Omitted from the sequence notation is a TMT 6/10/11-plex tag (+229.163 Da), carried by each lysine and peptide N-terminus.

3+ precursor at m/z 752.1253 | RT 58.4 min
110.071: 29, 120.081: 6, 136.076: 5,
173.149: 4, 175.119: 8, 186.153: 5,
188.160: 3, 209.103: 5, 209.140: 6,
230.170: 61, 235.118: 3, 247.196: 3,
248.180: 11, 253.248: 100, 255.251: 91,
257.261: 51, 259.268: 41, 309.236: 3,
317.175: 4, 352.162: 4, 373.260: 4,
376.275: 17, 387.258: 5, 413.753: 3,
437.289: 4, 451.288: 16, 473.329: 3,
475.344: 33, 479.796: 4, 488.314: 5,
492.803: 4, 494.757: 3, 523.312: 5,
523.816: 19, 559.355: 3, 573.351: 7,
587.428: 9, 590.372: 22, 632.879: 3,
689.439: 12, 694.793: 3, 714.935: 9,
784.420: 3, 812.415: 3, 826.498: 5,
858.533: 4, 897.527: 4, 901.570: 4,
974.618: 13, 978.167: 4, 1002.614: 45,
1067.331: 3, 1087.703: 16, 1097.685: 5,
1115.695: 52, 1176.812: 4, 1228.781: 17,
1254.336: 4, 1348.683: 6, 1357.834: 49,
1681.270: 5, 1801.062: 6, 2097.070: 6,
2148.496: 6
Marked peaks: 110.071 immonium H, 230.170 intact tag, 352.162 int. HVD, 376.275 y1, 387.258 b2²⁺, 413.753 y5²⁺, 451.288 b3²⁺, 475.344 y2, 492.803 b4-H2O²⁺, 573.351 y3-NH3, 587.428 b1, 590.372 y3, 689.439 y4, 714.935 b8²⁺, 826.498 y5, 901.570 b3, 974.618 a4, 1002.614 b4, 1087.703 a5, 1097.685 b5-H2O, 1115.695 b5, 1228.781 b6, 1357.834 b7
Candidates: {"KWQTLIEAHVDVK": "99%"}
Mods: only the fixed ones; Molecular formula: C96[13C]12H175N22[15N]3O26; Explained intensity: 49%; Measured neutral mass: 2253.354 Da; Order not shown by the fragments: none

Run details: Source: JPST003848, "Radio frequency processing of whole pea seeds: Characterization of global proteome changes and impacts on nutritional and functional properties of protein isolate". This one is from Lathyrus oleraceus subsp. oleraceus. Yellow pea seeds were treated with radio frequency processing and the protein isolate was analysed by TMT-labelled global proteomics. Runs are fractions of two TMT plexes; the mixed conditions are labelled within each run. Experimental condition: material: seed protein isolate. The protease used was trypsin. Data were collected on Q Exactive.